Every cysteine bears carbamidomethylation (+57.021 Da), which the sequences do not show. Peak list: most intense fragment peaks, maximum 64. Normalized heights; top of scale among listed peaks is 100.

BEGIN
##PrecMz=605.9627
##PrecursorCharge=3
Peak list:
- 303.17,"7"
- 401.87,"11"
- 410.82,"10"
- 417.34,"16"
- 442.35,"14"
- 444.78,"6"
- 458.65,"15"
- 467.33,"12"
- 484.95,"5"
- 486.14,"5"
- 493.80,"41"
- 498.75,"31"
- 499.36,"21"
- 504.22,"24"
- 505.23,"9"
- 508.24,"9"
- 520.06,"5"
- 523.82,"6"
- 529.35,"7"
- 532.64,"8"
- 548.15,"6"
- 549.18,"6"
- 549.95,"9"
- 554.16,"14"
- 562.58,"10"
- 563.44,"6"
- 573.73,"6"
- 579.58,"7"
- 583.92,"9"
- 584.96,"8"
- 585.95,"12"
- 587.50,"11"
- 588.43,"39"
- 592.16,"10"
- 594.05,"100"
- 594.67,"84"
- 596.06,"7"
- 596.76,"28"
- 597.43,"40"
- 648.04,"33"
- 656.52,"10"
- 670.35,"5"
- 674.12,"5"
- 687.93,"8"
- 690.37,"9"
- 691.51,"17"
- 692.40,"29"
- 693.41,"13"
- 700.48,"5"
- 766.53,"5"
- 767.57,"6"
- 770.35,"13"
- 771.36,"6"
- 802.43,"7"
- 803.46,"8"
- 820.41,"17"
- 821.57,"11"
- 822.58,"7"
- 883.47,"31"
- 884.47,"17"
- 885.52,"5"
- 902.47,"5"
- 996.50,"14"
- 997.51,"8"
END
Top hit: GPGGEGSEVLLQSTSNQR [0.99]
PTMs: none
Chemical formula: C73H122N24O30
Monoisotopic mass: 1814.8759 Da
Precursor mass error: -5.3 ppm
Explained intensity: 39%
Bond coverage: 7 of 17
Protein match: SBP-type domain-containing protein (CHLRE_01g070932v5, A0A2K3E8I6)
Position in protein: 137-154
Species: Chlamydomonas reinhardtii
Ions assigned:
303.17: y2
410.82: y7^2+
417.34: y3
442.35: b10^2+
467.33: y8^2+
498.75: b11^2+
504.22: y4
505.23: y4 isotope
523.82: y9^2+
597.43: b13-H2O^2+
648.04: b14-H2O^2+
691.51: b15-H2O^2+
692.40: y6
693.41: y6 isotope
700.48: b15^2+
770.35: b9
771.36: b9 isotope
802.43: y7-H2O
820.41: y7
883.47: b10
884.47: b10 isotope
996.50: b11
997.51: b11 isotope

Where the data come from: Sample from Chlamydomonas reinhardtii. The sample: run type: fraction series; strain: UTEX 2337 (cell wall-less); material: whole cells; extract: nuclear extract (CelLytic PN kit); method: size exclusion fractionation (BioSep-SEC-s4000), Orbitrap Fusion; fraction: 34. The protein sample was treated with trypsin for digestion. Fragment masses are of low resolution, good to about 0.5 m/z.